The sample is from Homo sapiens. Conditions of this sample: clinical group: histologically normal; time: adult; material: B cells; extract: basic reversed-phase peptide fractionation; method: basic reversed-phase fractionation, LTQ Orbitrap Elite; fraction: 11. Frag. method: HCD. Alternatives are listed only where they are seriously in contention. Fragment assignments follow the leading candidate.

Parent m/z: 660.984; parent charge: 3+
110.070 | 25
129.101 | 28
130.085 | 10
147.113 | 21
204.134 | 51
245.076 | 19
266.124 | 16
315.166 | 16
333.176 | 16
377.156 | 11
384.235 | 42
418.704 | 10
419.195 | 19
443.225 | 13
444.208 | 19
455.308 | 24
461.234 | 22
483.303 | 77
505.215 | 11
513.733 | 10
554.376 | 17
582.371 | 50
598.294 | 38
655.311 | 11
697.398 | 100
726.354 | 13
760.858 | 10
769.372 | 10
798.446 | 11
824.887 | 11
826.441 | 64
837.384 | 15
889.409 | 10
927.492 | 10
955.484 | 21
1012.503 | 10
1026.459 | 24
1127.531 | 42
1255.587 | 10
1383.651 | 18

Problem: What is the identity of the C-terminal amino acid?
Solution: K (lysine).

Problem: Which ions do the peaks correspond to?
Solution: 147.113 = y1 +K, 204.134 = y2 +G, 333.176 = y3 +E, 461.234 = y4 +Q, 598.294 = y5 +H, 726.354 = y6 +Q, 1026.459 = y9 +GDQ, 513.733 = y9^2, 384.235 = b3 +RVQ, 483.303 = b4 +V, 582.371 = b5 +V, 697.398 = b6 +D, 826.441 = b7 +E, 955.484 = b8 +E, 1012.503 = b9 +G, 1127.531 = b10 +D, 1255.587 = b11 +Q, 1383.651 = b12 +Q, 760.858 = b13^2 +H, 824.887 = b14^2 +Q, 889.409 = b15^2 +E, 129.101 = y1-18, 130.085 = y1-17, 315.166 = y3-18, 443.225 = y4-18, 444.208 = y4-17, 837.384 = y7-17, 418.704 = y7-18^2, 419.195 = y7-17^2, 505.215 = y9-17^2, 455.308 = a4, 554.376 = a5, 798.446 = a7, 927.492 = a8, 655.311 = parent-17^3, 245.076 = internal DE, 266.124 = internal QH, 110.070 = imm. H

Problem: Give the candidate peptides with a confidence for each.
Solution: RVQVVDEEGDQQHQEGK - 99%

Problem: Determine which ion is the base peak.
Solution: m/z 697.398: b6, the first 6 residues (RVQVVD), charge 1+.

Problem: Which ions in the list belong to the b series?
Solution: b3, b4, b5, b6, b7, b8, b9, b10, b11, b12, b13, b14 and b15.

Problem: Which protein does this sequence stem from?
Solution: Transcription factor Sp3 (SP3, Q02447), residues 577 to 593.